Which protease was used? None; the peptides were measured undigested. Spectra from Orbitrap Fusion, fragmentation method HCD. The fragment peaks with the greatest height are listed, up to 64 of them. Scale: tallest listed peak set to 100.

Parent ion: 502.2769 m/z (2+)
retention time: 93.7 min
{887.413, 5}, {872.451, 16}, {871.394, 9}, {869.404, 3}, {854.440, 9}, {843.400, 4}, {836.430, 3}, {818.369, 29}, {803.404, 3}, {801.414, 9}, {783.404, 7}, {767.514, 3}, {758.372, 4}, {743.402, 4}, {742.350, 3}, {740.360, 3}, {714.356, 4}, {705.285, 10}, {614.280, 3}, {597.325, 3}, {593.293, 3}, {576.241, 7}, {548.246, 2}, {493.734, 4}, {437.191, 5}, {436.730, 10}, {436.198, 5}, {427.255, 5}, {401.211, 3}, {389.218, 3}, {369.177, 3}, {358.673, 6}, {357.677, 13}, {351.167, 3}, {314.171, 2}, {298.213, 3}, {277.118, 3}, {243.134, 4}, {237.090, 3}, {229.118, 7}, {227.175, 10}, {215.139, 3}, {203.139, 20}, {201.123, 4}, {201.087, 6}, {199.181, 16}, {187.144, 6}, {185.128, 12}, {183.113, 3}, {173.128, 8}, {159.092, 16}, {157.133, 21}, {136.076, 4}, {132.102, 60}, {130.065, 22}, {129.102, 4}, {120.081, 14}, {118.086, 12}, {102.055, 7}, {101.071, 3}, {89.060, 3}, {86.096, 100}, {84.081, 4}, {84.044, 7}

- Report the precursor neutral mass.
  Using (m/z − 1.00728) × 2, the mass is 1002.539 Da.

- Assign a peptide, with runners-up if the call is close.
  LLAESTWAL 0.99

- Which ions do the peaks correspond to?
  84.04 imm. E-H2O
86.10 imm. L/I
102.06 imm. E
132.10 y1
159.09 imm. W
185.13 y2-H2O
199.18 a2
201.09 internal-AE
203.14 y2
227.18 b2
298.21 b3
314.17 internal-LAE
389.22 y3
427.26 b4
597.33 b6-H2O
783.40 b7-H2O
801.41 b7
854.44 b8-H2O
872.45 b8

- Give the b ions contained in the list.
  b2, b3, b4, b7 and b8.